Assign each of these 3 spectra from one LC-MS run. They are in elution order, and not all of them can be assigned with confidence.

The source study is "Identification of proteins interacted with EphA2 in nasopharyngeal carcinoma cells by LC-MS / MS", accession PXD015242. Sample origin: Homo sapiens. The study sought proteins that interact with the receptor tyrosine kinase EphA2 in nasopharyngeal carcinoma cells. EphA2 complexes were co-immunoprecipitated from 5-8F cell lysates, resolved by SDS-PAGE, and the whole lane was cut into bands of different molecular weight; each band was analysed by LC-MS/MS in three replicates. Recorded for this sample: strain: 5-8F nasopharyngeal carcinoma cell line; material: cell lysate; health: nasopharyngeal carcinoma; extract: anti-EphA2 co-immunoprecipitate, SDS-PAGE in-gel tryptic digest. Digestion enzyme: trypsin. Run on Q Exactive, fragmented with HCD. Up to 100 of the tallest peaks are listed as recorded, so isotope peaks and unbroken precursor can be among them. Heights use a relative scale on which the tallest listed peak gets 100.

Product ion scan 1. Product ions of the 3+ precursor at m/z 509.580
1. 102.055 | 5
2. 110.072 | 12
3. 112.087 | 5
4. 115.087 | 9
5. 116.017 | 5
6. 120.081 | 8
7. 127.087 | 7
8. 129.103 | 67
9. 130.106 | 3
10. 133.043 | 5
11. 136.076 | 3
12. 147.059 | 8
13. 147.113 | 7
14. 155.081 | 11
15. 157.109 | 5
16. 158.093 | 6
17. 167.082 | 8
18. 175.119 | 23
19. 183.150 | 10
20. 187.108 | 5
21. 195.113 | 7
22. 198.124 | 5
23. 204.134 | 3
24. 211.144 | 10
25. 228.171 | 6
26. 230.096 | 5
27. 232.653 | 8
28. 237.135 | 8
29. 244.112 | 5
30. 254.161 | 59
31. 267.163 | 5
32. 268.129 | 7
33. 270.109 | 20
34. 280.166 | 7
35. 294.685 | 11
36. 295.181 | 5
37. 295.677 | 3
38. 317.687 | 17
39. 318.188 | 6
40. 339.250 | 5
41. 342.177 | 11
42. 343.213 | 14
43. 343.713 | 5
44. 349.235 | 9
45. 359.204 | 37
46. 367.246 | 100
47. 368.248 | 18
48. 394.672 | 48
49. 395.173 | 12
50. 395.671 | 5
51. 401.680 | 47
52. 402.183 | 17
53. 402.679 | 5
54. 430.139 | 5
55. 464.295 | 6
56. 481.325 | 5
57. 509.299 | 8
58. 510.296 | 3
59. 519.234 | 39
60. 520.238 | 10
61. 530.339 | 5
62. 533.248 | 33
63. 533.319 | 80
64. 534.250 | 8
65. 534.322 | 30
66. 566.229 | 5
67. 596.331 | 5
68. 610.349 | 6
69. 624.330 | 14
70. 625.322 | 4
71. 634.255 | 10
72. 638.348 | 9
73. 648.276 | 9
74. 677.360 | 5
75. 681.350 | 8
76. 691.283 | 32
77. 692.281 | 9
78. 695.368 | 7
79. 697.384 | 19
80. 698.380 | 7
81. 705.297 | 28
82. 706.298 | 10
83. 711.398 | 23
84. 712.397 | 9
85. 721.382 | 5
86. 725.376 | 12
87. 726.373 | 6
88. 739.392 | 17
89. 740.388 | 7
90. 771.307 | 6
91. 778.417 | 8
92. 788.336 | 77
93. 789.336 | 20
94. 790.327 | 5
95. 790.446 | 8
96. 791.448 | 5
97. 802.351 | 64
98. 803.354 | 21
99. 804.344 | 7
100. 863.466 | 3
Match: unassigned

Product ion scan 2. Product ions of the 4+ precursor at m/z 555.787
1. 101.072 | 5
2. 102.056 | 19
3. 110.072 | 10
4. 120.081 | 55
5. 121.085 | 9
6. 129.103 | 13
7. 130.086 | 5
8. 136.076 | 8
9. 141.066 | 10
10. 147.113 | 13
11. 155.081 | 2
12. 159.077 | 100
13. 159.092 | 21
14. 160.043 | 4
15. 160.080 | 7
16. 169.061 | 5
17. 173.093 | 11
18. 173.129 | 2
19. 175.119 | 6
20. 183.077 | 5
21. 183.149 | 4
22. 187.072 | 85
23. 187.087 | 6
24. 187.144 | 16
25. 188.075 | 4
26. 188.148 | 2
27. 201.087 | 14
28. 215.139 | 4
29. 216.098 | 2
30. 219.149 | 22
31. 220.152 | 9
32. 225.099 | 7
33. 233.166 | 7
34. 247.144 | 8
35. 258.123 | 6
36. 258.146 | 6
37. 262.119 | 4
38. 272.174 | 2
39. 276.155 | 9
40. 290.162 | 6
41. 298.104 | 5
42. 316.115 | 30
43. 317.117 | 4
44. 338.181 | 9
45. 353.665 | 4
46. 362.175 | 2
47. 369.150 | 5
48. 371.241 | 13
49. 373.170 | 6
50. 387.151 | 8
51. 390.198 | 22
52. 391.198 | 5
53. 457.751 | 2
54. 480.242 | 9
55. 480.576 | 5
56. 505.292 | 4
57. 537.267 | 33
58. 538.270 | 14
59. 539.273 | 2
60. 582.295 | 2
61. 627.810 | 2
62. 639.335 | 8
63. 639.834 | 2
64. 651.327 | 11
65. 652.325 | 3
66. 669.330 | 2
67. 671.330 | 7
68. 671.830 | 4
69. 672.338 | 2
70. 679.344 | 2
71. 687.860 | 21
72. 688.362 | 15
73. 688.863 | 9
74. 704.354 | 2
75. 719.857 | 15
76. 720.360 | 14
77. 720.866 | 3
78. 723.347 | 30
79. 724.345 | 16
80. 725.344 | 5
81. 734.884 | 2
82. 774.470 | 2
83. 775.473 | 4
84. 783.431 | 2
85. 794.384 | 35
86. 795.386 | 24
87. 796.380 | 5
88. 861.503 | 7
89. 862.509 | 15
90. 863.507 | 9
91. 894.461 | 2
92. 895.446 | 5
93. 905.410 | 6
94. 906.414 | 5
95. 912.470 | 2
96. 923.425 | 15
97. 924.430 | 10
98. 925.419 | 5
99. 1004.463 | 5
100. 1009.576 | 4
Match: HSLPFSLPSQM[+15.9949]E[+14.0157]PRPDVPR (70%) or something else (30%)
Peak labels:
120.081  immonium F
687.860  y12-64^2
688.362  y12-64^2 M+1
719.857  y12^2
720.360  y12^2 M+1
371.241  y3
651.327  b6-18
110.072  immonium H
480.242  y12^3
338.181  b3
688.863  y12-64^2 M+2
121.085  immonium F M+1
247.144  y6^3
639.335  y11-64^2
225.099  b2
671.330  y11^2
175.119  y1
101.072  immonium Q
480.576  y12^3 M+1
671.830  y11^2 M+1
652.325  b6-18 M+1
720.866  y12^2 M+2
627.810  y10^2
669.330  b6
272.174  y2
639.834  y11-64^2 M+1
672.338  y11^2 M+2
582.295  b5

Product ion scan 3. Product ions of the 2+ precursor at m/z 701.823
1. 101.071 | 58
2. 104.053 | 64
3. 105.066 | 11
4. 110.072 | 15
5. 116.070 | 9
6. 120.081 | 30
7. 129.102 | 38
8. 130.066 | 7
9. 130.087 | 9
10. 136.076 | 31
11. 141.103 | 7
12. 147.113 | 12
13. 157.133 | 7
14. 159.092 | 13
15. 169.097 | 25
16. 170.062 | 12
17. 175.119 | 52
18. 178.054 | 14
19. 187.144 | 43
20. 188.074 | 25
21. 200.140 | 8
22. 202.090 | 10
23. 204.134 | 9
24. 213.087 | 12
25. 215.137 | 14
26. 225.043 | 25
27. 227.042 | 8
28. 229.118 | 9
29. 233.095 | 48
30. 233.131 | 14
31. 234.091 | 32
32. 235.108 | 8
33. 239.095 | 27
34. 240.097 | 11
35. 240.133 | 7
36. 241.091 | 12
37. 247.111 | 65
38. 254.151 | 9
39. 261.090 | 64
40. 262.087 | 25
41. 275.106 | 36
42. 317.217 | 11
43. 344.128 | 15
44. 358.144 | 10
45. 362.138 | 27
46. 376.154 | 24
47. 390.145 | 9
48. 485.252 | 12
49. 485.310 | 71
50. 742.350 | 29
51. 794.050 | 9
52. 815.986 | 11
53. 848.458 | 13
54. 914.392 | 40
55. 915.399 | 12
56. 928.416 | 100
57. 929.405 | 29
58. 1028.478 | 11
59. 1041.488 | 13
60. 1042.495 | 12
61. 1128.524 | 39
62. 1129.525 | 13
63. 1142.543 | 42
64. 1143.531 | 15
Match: METLGENE[+14.0157]YFR (85%) or something else (15%)
Monoisotopic mass: 1401.6235 Da
Explained intensity: 34%
Peak labels:
928.416  y7
104.053  immonium M
261.090  b2
175.119  y1
233.095  a2
1142.543  y9
136.076  immonium Y
120.081  immonium F
742.350  y5
362.138  b3
344.128  b3-18
485.252  y3